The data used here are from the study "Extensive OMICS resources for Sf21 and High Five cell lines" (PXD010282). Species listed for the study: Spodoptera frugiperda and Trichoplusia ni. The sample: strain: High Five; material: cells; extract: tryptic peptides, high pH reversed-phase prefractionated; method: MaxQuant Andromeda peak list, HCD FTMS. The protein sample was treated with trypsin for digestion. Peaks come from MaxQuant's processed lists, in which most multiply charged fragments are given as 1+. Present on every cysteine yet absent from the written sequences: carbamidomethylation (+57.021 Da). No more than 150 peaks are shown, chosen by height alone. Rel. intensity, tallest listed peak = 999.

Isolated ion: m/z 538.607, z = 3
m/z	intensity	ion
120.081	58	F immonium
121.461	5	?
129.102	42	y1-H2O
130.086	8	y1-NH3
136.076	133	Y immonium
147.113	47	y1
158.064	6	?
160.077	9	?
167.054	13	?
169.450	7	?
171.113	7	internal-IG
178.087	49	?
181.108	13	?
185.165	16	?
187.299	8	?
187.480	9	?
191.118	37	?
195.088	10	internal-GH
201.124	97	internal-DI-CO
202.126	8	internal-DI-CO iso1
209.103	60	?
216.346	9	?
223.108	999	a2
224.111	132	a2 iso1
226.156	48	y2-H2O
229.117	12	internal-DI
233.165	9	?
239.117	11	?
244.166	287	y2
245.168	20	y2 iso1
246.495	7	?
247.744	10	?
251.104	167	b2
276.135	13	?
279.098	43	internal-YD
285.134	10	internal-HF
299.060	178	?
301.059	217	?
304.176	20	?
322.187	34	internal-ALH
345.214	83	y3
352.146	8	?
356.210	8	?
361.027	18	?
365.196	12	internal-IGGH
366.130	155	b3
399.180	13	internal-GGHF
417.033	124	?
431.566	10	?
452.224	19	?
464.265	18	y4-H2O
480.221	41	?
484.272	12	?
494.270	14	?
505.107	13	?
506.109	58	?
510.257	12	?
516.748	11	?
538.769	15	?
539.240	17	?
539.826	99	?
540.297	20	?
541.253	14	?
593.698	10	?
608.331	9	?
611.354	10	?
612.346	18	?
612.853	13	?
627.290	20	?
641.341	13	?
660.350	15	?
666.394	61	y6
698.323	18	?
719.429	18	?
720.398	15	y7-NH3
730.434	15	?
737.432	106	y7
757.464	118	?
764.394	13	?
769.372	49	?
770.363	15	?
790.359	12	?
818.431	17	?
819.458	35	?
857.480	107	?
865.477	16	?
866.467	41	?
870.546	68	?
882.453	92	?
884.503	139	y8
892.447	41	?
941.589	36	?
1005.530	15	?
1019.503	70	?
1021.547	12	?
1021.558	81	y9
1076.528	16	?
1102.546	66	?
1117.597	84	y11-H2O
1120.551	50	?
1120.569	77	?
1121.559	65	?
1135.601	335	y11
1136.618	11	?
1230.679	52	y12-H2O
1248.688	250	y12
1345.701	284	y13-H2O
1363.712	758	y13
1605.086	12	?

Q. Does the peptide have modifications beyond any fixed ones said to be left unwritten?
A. Nope.

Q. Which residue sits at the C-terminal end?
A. Residue: lysine (K).

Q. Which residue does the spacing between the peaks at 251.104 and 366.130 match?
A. With a residue mass of 115.027, aspartate (D) matches the gap of 115.026.

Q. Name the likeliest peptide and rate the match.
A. SYDIGGHFAALHTPK, probability 99%

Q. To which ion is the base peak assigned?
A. What appears at m/z 223.108 is a2, namely the first 2 residues (SY), charge 1+, minus CO.

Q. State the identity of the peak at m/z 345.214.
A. The ion observed at m/z 345.214 is y3. It represents the last 3 residues (TPK), charge 1+.